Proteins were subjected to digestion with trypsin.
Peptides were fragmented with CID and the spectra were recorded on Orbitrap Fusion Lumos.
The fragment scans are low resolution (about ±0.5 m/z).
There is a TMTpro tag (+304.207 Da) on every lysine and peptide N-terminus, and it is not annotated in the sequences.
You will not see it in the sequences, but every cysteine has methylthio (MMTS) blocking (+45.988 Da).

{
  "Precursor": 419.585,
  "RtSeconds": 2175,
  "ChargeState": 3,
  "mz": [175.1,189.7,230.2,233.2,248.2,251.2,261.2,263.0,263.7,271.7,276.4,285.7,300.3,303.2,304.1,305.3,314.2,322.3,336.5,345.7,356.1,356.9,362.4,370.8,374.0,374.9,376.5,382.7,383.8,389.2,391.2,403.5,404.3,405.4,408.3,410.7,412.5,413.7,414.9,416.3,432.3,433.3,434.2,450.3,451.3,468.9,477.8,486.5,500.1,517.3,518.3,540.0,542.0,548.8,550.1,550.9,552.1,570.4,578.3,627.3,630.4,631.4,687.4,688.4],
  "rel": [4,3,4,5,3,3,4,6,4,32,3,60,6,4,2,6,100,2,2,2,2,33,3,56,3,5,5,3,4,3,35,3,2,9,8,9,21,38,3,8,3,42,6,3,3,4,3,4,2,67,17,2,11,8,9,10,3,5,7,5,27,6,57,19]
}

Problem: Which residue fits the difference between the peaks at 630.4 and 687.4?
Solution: Delta = 57.0; match: glycine (G) (residue mass 57.0).

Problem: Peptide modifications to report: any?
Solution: None.

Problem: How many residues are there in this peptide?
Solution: Number of residues: 8.

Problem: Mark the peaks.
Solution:
mz,ion
175.1,y(1) +R
303.2,y(2) +Q
416.3,y(3) +L
517.3,y(4) +T
630.4,y(5) +I
687.4,y(6) +G
433.3,b(1) +Q
570.4,b(2) +H
285.7,b(2)++
627.3,b(3) +G
314.2,b(3)++
370.8,b(4)++ +I
477.8,b(6)++ +TL
542.0,b(7)++ +Q
405.4,a(1)
412.5,b(5)-H2O++ or y(7)++
413.7,p-H2O+++
434.2,b(1) isotope
518.3,y(4) isotope
631.4,y(5) isotope
688.4,y(6) isotope

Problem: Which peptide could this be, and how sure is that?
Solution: QHGITLQR (prob. 99%)

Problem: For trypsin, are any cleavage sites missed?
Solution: It has none.

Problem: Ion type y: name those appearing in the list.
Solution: y1, y2, y3, y4, y5 and y6.

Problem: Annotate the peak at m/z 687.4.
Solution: That's y(6) at m/z 687.4, in other words the last 6 residues (GITLQR), charge 1+.